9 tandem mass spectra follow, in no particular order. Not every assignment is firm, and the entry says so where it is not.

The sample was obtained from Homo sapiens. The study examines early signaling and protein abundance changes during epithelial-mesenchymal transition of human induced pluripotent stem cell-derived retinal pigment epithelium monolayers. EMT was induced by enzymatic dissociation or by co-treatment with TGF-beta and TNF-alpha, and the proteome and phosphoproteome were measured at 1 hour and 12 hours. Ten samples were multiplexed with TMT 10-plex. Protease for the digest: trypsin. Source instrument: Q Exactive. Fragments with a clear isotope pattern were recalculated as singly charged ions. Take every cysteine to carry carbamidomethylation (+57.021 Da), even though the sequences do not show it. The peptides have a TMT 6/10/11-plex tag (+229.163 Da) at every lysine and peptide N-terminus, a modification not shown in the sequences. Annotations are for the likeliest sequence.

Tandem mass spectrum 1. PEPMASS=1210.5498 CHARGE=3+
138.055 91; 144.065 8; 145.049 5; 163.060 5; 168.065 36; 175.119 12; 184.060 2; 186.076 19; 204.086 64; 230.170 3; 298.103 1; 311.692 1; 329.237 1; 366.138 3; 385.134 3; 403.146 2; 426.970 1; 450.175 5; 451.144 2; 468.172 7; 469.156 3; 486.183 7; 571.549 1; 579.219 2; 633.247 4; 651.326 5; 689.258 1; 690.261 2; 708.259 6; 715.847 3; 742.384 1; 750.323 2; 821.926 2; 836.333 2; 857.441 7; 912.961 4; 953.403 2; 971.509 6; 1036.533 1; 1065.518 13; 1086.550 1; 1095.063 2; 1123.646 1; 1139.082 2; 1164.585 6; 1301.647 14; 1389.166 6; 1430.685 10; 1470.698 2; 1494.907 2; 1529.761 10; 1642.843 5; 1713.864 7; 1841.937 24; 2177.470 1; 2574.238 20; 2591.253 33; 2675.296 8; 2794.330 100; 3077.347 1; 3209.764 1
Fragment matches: none
Match: no reliable match

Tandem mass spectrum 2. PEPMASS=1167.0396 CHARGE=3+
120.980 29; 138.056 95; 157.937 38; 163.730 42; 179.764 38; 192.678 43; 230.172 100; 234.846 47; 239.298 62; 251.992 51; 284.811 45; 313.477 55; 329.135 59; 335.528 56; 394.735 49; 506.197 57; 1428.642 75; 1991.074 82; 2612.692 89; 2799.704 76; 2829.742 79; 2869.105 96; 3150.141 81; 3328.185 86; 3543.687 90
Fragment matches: none
Match: not identified

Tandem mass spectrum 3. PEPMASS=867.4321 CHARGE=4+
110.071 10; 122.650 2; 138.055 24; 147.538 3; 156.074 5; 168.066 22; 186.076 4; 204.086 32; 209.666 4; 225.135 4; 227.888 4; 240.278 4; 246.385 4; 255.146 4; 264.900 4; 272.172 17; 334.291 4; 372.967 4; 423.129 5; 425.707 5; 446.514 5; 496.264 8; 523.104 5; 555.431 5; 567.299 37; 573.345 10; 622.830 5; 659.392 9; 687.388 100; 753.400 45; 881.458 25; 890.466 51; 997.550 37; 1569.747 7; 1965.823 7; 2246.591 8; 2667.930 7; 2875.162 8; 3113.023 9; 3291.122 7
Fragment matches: none
Match: not identified

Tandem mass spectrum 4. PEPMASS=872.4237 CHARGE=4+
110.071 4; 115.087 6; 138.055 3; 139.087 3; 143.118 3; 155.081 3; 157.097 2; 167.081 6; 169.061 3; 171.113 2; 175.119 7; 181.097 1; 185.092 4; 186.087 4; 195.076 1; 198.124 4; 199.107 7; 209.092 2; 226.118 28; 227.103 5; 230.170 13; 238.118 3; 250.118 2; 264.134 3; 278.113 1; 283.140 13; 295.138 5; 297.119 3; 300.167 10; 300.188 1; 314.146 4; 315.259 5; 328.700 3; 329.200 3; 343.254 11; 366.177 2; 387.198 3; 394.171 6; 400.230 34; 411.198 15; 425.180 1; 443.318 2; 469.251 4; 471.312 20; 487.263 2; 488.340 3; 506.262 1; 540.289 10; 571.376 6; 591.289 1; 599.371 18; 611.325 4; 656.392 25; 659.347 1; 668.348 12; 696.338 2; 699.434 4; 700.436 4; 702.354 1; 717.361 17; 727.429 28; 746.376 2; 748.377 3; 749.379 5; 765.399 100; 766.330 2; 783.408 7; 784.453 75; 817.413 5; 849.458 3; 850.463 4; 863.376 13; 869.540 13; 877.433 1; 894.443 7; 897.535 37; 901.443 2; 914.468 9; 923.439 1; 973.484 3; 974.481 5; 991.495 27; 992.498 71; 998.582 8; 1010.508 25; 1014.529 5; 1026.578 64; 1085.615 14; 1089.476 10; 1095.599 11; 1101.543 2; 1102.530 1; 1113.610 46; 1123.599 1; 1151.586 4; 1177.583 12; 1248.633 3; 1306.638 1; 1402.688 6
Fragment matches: y1 +R at 175.119; y4 +PSQ at 487.263; y6 +AT at 659.347; y7 +S at 746.376; y8 +A at 817.413; y9 +P at 914.468; y10^2 +P at 506.262; b5 at 717.361; b7 +PS at 901.443; b8 +L at 1014.529; b9 +H at 1151.586; b10 +P at 1248.633; b13^2 +PPS at 765.399; y4-18 at 469.251; a9 at 1123.599; Imm-H at 110.071; tag ion at 230.170
Match: VESGDPSLHPPPSPGTPSATPAS[Phospho]PPASATPSQR (prob. 55%); alternatively VESGDPSLHPPPSPGTPSAT[Phospho]PASPPASATPSQR (prob. 20%); alternatively VESGDPSLHPPPSPGT[Phospho]PSATPASPPASATPSQR (prob. 10%); alternatively other (prob. 15%)
Localization is not certain.
Protein: Taperin (TPRN, Q4KMQ1) | Residues: 252-284

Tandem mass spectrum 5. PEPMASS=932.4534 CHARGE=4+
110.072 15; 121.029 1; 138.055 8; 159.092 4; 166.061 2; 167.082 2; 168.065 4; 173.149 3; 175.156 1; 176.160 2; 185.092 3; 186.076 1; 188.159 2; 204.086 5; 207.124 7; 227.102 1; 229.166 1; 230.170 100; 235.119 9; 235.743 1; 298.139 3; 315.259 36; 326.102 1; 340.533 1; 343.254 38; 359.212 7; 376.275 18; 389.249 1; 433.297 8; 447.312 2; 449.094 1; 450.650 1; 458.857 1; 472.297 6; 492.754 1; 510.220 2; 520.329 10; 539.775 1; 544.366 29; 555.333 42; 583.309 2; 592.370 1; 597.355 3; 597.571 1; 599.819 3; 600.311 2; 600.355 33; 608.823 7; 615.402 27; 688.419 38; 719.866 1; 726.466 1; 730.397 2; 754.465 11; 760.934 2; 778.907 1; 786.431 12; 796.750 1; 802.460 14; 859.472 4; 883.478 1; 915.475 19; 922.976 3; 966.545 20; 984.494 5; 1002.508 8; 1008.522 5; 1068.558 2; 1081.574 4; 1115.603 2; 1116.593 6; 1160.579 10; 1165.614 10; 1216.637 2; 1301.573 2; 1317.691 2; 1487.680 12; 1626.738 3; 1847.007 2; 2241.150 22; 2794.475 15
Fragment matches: y1 +K at 376.275; y2 +G at 433.297; y3 +S at 520.329; y5 +PA at 688.419; y6 +N at 802.460; y8 +HE at 1068.558; y9 +P at 1165.614; y9^2 at 583.309; b1 +E at 359.212; b2 +I at 472.297; b3 +Q at 600.355; b4 +W at 786.431; b5 +E at 915.475; b6 +S at 1002.508; b7 +L at 1115.603; b8 +T at 1216.637; b9 +T at 1317.691; b6-18 at 984.494; Imm-H at 110.072; Imm-W at 159.092; tag ion at 230.170
Match: EIQWESLTTSAAEGAHPS[Phospho]PLM[Oxidation]PHENPASGK (prob. 60%); alternatively EIQWESLTTS[Phospho]AAEGAHPSPLM[Oxidation]PHENPASGK (prob. 35%)
Localization is not certain.
Protein: G-protein coupled receptor 143 (GPR143, P51810) | Residues: 326-355

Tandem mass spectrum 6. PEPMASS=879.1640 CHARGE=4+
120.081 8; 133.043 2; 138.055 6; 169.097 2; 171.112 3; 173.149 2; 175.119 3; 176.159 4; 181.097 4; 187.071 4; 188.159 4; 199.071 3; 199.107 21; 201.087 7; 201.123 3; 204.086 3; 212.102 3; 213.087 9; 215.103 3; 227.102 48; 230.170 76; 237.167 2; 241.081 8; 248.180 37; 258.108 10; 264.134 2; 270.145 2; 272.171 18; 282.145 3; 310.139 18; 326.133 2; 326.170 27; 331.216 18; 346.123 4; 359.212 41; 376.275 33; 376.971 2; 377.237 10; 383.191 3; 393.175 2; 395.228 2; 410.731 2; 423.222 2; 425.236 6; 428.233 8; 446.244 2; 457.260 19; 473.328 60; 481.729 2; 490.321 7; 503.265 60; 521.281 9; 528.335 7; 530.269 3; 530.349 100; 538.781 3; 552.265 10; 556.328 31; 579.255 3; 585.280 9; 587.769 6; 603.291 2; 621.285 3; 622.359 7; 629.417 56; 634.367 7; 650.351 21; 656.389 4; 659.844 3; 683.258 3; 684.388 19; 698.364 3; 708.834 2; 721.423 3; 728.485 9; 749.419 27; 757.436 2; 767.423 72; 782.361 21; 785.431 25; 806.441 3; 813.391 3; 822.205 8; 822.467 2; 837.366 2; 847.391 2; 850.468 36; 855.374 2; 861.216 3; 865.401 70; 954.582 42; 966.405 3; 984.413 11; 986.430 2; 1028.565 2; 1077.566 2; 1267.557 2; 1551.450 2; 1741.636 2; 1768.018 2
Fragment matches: y1 +K at 376.275; y2 +P at 473.328; y2^2 at 237.167; y3 +G at 530.349; y4 +V at 629.417; y5 +V at 728.485; y7 +PE at 954.582; b1 +T at 331.216; b5 at 782.361; b3-98 at 457.260; b4-98 at 556.328; b5-98 at 684.388; b6-98 at 865.401; internal DAA at 258.108; internal PPD at 310.139; internal PDL at 326.170; internal SEE at 346.123; internal PPDL at 423.222; internal PEVV at 425.236; internal PPDLE at 552.265; tag ion at 230.170
Match: TGS[Phospho]VQT[Phospho]PPDLESSEEVDAAEGAPEVVGPK (prob. 90%)
Protein: Protein ITPRID2 (ITPRID2, P28290) | Residues: 1163-1191

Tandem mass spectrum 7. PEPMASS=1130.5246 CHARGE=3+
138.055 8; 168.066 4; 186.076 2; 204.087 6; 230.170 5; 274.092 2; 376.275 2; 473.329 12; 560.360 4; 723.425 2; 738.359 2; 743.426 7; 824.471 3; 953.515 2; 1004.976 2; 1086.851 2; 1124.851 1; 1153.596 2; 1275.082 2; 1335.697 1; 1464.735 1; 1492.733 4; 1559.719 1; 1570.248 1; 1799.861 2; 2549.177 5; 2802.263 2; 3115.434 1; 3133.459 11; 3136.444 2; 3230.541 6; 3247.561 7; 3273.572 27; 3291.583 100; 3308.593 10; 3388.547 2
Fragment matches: y1 +K at 376.275; y2 +P at 473.329; y3 +S at 560.360; y4 +Y at 723.425; y5 +T at 824.471; y6 +E at 953.515; y8 +AE at 1153.596; y14 at 1799.861; b4 at 743.426; y20-98 at 2549.177; y20-98^2 at 1275.082; b10-98 at 1492.733; prec-17^3 at 1124.851; tag ion at 230.170
Match: IERDS[Phospho]REHEEPTTSEMAEETYSPK (prob. 80%); alternatively other (prob. 20%)

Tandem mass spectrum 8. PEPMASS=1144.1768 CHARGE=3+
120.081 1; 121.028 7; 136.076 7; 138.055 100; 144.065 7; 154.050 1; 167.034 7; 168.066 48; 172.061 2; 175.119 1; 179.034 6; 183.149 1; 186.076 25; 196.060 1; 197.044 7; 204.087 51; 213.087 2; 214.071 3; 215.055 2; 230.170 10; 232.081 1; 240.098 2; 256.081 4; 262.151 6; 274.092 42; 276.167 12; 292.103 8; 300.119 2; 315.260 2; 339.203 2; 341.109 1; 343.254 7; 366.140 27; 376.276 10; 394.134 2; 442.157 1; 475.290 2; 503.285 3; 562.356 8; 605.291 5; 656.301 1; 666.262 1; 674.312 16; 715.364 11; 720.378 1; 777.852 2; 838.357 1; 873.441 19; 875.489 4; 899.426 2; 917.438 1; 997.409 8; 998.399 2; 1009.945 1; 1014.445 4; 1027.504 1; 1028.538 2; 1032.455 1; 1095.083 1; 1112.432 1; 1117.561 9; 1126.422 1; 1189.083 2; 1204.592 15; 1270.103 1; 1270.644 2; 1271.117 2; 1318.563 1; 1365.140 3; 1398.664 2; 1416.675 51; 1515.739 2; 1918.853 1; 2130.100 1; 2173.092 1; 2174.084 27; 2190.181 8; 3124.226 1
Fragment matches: y1 +R at 175.119; y2 +T at 276.167; y9 at 873.441; y11 +PF at 1117.561; y12 +S at 1204.592; y14 +PD at 1416.675; y15 +V at 1515.739; b3 +TCN at 605.291; b6 +S[Phospho]PQ at 997.409; y14-18 at 1398.664; b4-98 at 674.312; b6-98 at 899.426; internal PDS at 300.119; internal PGAL at 339.203; Imm-F at 120.081; tag ion at 230.170
Match: TCNS[Phospho]PQNSTDSVSDIVPDSPFPGALGSDTR (prob. 50%); alternatively TCNSPQNS[Phospho]TDSVSDIVPDSPFPGALGSDTR (prob. 20%); alternatively TCNSPQNST[Phospho]DSVSDIVPDSPFPGALGSDTR (prob. 5%); alternatively TCNSPQNSTDS[Phospho]VSDIVPDSPFPGALGSDTR (prob. 5%); alternatively other (prob. 20%)
Localization is not certain.
Protein: Ubiquitin carboxyl-terminal hydrolase 10 (USP10, Q14694) | Residues: 208-237

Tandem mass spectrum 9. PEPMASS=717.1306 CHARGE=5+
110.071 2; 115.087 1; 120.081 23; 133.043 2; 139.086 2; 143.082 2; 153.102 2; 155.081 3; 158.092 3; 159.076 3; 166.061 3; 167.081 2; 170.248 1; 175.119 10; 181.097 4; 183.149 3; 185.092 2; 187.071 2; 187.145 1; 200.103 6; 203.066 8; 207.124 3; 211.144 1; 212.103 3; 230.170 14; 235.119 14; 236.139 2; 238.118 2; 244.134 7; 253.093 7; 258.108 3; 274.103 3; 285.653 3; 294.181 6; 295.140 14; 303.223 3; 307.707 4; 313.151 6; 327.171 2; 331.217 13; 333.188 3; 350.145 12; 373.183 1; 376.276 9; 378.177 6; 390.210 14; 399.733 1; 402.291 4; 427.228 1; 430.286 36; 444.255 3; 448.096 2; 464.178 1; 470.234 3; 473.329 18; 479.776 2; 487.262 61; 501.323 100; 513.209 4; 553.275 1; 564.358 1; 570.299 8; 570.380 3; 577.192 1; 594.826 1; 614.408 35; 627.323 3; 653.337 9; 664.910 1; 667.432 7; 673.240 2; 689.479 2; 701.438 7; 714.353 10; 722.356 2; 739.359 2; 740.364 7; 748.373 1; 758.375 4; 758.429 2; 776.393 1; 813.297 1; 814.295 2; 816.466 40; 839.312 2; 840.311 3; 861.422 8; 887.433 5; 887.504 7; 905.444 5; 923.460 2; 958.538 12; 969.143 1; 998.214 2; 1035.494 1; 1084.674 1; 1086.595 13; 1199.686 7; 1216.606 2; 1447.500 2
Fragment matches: y1 +R at 175.119; y3 +GT at 333.188; y4 +G at 390.210; y5 +P at 487.262; y5^2 at 244.134; b1 +T at 331.217; b2 +V at 430.286; b3 +A at 501.323; b4 +I at 614.408; b5 +S at 701.438; b6 +D at 816.466; b7 +A at 887.504; b8 +A at 958.538; b9 +Q at 1086.595; b10 +L at 1199.686; y1-17 at 158.092; y4-17 at 373.183; y5-17 at 470.234; y6-98 at 570.299; y6-98^2 at 285.653; y8-98 at 758.375; y9-98 at 905.444; a1 at 303.223; a2 at 402.291; a3 at 473.329; internal AA-28 at 115.087; internal AA at 143.082; internal PG at 155.081; internal GT at 159.076; internal LP-28 at 183.149; internal DA at 187.071; internal AQ at 200.103; internal SD at 203.066; internal PH-28 at 207.124; internal LP at 211.144; internal PGG at 212.103; internal PH at 235.119; internal HD at 253.093; internal DAA at 258.108; internal SDA at 274.103; internal PGGT at 313.151; internal PHD at 350.145; internal PHDY at 513.209; internal PHDYC at 673.240; Imm-H at 110.071; Imm-F at 120.081; Imm-C(cam) at 133.043; tag ion at 230.170
Match: TVAISDAAQLPHDYCTT[Phospho]PGGTLFSTT[Phospho]PGGTR (prob. 20%); alternatively TVAISDAAQLPHDYCTT[Phospho]PGGT[Phospho]LFSTTPGGTR (prob. 20%); alternatively TVAISDAAQLPHDY[Phospho]CTT[Phospho]PGGTLFSTTPGGTR (prob. 10%); alternatively TVAISDAAQLPHDYCT[Phospho]T[Phospho]PGGTLFSTTPGGTR (prob. 10%); alternatively other (prob. 40%)
Localization is not certain.